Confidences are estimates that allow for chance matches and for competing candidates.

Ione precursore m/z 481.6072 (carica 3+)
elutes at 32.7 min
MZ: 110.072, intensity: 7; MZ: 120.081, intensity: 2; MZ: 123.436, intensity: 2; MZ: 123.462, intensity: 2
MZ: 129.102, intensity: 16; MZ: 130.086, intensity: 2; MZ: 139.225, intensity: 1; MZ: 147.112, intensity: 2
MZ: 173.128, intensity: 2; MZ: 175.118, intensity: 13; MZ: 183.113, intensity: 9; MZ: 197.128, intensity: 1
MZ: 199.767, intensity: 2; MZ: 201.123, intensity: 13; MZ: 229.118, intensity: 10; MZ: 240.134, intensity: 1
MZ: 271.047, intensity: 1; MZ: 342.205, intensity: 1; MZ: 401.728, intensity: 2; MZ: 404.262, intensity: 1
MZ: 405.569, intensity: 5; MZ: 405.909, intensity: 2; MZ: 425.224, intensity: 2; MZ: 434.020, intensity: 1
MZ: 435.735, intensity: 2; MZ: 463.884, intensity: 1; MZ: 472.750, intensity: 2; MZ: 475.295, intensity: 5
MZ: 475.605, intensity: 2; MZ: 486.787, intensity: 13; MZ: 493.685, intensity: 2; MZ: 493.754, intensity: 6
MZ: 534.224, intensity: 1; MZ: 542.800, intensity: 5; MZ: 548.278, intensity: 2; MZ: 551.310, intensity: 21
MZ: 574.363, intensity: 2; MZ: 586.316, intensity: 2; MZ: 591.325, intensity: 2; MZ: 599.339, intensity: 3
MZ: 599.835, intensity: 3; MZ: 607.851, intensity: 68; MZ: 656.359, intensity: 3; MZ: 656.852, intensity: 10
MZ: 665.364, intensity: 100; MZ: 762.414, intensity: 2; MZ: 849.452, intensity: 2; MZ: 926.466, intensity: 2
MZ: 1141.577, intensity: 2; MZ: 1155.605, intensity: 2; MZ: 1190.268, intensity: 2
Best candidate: IDLENRQVATKR
How sure: 99%
Lower-ranked matches: none close
PTMs: none
Theoretical neutral mass: 1441.8001 Da
Bonds covered: 8 of 11
Protein match: Ras-related protein Rab-7a (RAB7A, P51149)
Position in protein: 127-138
Species: Homo sapiens
What each peak is:
MZ: 110.072, intensity: 7, ann: ?; MZ: 120.081, intensity: 2, ann: ?; MZ: 123.436, intensity: 2, ann: ?; MZ: 123.462, intensity: 2, ann: ?
MZ: 129.102, intensity: 16, ann: ?; MZ: 130.086, intensity: 2, ann: ?; MZ: 139.225, intensity: 1, ann: ?; MZ: 147.112, intensity: 2, ann: ?
MZ: 173.128, intensity: 2, ann: ?; MZ: 175.118, intensity: 13, ann: y1; MZ: 183.113, intensity: 9, ann: ?; MZ: 197.128, intensity: 1, ann: ?
MZ: 199.767, intensity: 2, ann: ?; MZ: 201.123, intensity: 13, ann: a2; MZ: 229.118, intensity: 10, ann: b2; MZ: 240.134, intensity: 1, ann: ?
MZ: 271.047, intensity: 1, ann: ?; MZ: 342.205, intensity: 1, ann: b3; MZ: 401.728, intensity: 2, ann: ?; MZ: 404.262, intensity: 1, ann: y3
MZ: 405.569, intensity: 5, ann: y10^3; MZ: 405.909, intensity: 2, ann: ?; MZ: 425.224, intensity: 2, ann: ?; MZ: 434.020, intensity: 1, ann: ?
MZ: 435.735, intensity: 2, ann: ?; MZ: 463.884, intensity: 1, ann: ?; MZ: 472.750, intensity: 2, ann: ?; MZ: 475.295, intensity: 5, ann: y4
MZ: 475.605, intensity: 2, ann: prec-18^3; MZ: 486.787, intensity: 13, ann: y8^2; MZ: 493.685, intensity: 2, ann: ?; MZ: 493.754, intensity: 6, ann: ?
MZ: 534.224, intensity: 1, ann: ?; MZ: 542.800, intensity: 5, ann: y9-17^2; MZ: 548.278, intensity: 2, ann: ?; MZ: 551.310, intensity: 21, ann: y9^2
MZ: 574.363, intensity: 2, ann: y5; MZ: 586.316, intensity: 2, ann: ?; MZ: 591.325, intensity: 2, ann: ?; MZ: 599.339, intensity: 3, ann: y10-17^2
MZ: 599.835, intensity: 3, ann: y10-17^2 13C; MZ: 607.851, intensity: 68, ann: y10^2; MZ: 656.359, intensity: 3, ann: y11-18^2; MZ: 656.852, intensity: 10, ann: y11-17^2
MZ: 665.364, intensity: 100, ann: y11^2; MZ: 762.414, intensity: 2, ann: ?; MZ: 849.452, intensity: 2, ann: ?; MZ: 926.466, intensity: 2, ann: ?
MZ: 1141.577, intensity: 2, ann: ?; MZ: 1155.605, intensity: 2, ann: ?; MZ: 1190.268, intensity: 2, ann: ?

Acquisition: Sampled organism(s): Homo sapiens. Secretome and extracellular vesicle proteins from AML blast cultures were analysed by LC-MS/MS on a Q Exactive. Sample details: clinical group: acute myeloid leukemia; method: Q Exactive LC-MS/MS. Protein cleavage by trypsin. Fragmentation: HCD.